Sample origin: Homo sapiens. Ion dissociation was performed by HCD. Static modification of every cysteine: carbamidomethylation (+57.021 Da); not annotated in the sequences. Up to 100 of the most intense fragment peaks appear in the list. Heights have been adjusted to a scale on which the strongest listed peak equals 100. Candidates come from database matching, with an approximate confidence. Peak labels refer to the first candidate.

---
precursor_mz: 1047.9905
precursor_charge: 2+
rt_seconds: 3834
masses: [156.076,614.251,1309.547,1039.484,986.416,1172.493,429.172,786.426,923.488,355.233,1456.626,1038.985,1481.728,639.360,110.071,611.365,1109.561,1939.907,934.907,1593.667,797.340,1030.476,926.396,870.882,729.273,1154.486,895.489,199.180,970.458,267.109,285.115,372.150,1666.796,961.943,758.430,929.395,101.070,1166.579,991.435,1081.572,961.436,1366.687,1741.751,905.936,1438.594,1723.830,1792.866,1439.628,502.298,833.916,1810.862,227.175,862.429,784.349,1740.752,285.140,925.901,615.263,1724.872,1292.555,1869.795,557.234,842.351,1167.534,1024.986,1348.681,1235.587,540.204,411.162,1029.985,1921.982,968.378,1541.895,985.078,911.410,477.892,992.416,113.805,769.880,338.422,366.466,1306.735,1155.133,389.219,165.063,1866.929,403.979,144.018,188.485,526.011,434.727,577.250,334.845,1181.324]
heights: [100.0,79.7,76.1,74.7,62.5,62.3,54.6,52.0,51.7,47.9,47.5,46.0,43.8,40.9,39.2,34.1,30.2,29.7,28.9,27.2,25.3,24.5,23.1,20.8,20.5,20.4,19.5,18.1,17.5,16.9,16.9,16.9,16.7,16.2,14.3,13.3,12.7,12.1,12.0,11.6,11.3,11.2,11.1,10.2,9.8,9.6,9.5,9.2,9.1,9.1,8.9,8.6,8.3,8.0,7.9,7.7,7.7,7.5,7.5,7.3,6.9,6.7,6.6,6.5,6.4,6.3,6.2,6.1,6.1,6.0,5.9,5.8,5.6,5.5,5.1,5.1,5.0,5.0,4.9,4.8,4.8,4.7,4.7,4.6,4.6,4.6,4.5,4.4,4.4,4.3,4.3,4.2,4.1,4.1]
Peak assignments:
  156.076 y1+
  614.251 y6+
  1309.547 y12+
  1039.484 parent-NH3++
  986.416 y10+
  1172.493 y11+
  429.172 y4+
  786.426 b6+
  923.488 b7+
  355.233 b3+
  1456.626 y13+
  1038.985 parent-H2O++
  1481.728 b12+
  639.360 b5+
  110.071 H immonium
  611.365 a5+
  1109.561 b8+
  1939.907 b17+
  934.907 y16++
  1593.667 y14+
  797.340 y14++
  926.396 y16-NH3++
  870.882 y15++
  729.273 y7+
  1154.486 y11-H2O+
  895.489 a7+
  199.180 a2+
  970.458 b17++
  267.109 y2-H2O+
  285.115 y2+
  372.150 y3+
  1666.796 b14+
  961.943 b17-NH3++
  758.430 a6+
  929.395 y9+
  101.070 Q immonium
  1166.579 b9+
  991.435 y17++
  1081.572 a8+
  961.436 b17-H2O++
  1366.687 b11+
  1741.751 y15+ M+1
  905.936 b16++
  1438.594 y13-H2O+
  1723.830 b15+
  1792.866 b16-H2O+
  502.298 b4+
  833.916 b14++
  1810.862 b16+
  227.175 b2+
  862.429 b15++
  1740.752 y15+
  925.901 y16-H2O++
  557.234 y5+
  842.351 y8+
  1348.681 b11-H2O+
  540.204 y5-NH3+
  411.162 y4-H2O+
  769.880 b13++
  389.219 internal-IQF
Assignment: LIQFHFHWGSLDGQGSEH
P(correct): 99%
Error: -2.1 ppm; Explained intensity: 88%; Backbone bonds with an ion: 17 of 17; From protein: Carbonic anhydrase 2 (CA2, P00918); Taxon: Homo sapiens; Measured neutral mass: 2093.966 Da